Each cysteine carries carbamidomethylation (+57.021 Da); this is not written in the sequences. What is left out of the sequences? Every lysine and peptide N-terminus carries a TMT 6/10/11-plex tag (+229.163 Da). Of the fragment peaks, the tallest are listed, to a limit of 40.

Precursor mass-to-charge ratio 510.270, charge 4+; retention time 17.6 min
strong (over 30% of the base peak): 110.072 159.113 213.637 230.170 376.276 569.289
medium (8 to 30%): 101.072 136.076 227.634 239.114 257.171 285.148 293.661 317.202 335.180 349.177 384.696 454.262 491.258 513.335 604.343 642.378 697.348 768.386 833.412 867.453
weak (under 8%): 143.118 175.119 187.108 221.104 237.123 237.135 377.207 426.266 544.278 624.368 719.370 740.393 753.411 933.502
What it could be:
1. SHDQAVHTYQEHK (prob. 99%)
PTMs: only the fixed ones; Calculated monoisotopic mass: 2037.0434 Da; Explained intensity: 74%; Protein match: Leukotriene A-4 hydrolase (Lta4h, P24527); Protein positions: 581-593; Neutral mass: 2037.051 Da; Order taken from the database: H7-T8, Y9-Q10
Marked peaks:
110.072 H immonium
376.276 y1
569.289 b3
230.170 whole tag
349.177 b4²⁺
513.335 y2
384.696 b5²⁺
285.148 b3²⁺
101.072 Q immonium
768.386 b5
227.634 b2²⁺
239.114 int HT
867.453 b6
454.262 b2
136.076 Y immonium
697.348 b4
257.171 y2²⁺
317.202 b1
642.378 y3
933.502 y5
221.104 int HT-H2O
426.266 a2
237.135 int VH
753.411 y4-NH3
544.278 b8-H2O²⁺
624.368 y3-H2O
740.393 a5
377.207 y4-NH3²⁺

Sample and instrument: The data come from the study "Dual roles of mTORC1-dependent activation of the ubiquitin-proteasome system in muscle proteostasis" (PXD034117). The sample derives from Mus musculus. The sample: material: skeletal muscle. Proteins were digested with trypsin. The instrument was Q Exactive HF.